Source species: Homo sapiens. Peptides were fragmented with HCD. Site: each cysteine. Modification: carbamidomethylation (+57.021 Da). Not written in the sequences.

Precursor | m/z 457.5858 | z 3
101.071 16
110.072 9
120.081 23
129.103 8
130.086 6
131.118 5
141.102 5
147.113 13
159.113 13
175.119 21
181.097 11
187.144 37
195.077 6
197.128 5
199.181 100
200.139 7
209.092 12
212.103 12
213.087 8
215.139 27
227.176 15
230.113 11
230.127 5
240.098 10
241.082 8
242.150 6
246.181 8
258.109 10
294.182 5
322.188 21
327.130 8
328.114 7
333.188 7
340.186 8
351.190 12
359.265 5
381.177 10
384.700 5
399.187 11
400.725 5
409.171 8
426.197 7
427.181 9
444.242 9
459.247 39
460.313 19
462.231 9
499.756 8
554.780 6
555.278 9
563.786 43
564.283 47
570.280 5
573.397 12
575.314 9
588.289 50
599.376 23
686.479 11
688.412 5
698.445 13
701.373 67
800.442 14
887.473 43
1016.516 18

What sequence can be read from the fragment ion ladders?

Precursor (3+) at m/z 457.5858: neutral mass 1369.736 Da.

The y ions, taken from the C-terminus, build up from water plus a proton (19.018):
y1 175.119: +156.101 = R
y2 322.188: +147.069 = F
y3 459.247: +137.059 = H
y4 588.289: +129.042 = E
y5 701.373: +113.084 = L/I
y6 800.442: +99.069 = V
y7 887.473: +87.031 = S
y8 1016.516: +129.043 = E
End of the y ladder to MH+: 354.23 = a gap, left open

The steps fix {354.23}ESVLEHFR, where a mass stands for residues that they leave open. Mass does not tell L from I, so L stands for either.

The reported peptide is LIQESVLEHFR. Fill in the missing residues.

354.23 = LIQ (calculated 354.227)
The peptide's calculated mass is 1369.735 Da.

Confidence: 0.99
Fragment matches: 101.07: imm Q, 110.07: imm H, 120.08: imm F, 175.12: y1+, 199.18: a2+, 227.18: b2+, 230.11: int(QE-CO), 230.13: y3++, 240.10: int(QE-H2O), 242.15: int(IQ), 258.11: int(QE), 322.19: y2+, 351.19: y5++, 400.73: y6++, 444.24: y7++, 459.25: y3+, 499.76: y8-H2O++, 563.79: y9-H2O++, 564.28: y9-NH3++, 570.28: y4-H2O+, 588.29: y4+, 701.37: y5+, 800.44: y6+, 887.47: y7+, 1016.52: y8+